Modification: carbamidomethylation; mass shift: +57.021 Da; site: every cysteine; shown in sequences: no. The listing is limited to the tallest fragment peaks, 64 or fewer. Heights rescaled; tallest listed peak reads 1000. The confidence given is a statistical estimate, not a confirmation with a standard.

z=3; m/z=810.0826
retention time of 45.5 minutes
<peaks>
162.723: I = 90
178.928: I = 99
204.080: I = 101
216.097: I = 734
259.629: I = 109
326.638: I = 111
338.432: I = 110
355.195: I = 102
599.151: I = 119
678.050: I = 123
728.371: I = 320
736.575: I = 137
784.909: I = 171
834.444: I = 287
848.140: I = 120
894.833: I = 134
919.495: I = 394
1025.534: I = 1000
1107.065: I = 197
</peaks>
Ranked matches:
* SQYPDAVVLPGATSLPPASDMRR: 0.90
Modified residues: none | Elemental formula: C105H170N30O34S | Theoretical neutral mass: 2427.2216 Da | Precursor error: +1.8 ppm | Explained intensity: 70% | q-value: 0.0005 | Source protein: Galactofuranosyltransferase GlfT2 (glfT2, A0R628) | Protein positions: 497-519
Peaks accounted for: {"b2": 216.097, "y14(2+)": 728.371, "y15(2+)": 784.909, "y16(2+)": 834.444, "y18(2+)": 919.495, "y20(2+)": 1025.534, "y21(2+)": 1107.065}

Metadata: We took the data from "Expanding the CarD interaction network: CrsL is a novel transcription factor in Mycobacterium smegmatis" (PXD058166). Sample from Mycolicibacterium smegmatis. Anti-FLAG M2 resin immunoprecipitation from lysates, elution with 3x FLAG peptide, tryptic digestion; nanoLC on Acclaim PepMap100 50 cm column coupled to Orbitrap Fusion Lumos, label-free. Recorded for this sample: material: cells; genotype: CarD-FLAG; treatment: anhydrotetracycline induction; dose: 1 ng/mL anhydrotetracycline; time: stationary phase (24 h); medium: Middlebrook 7H9 with 0.2% glycerol and 0.05% Tween 80; extract: anti-FLAG immunoprecipitation eluate. The digest was prepared with trypsin. Fragmentation was carried out by HCD, with Orbitrap Fusion Lumos as the instrument.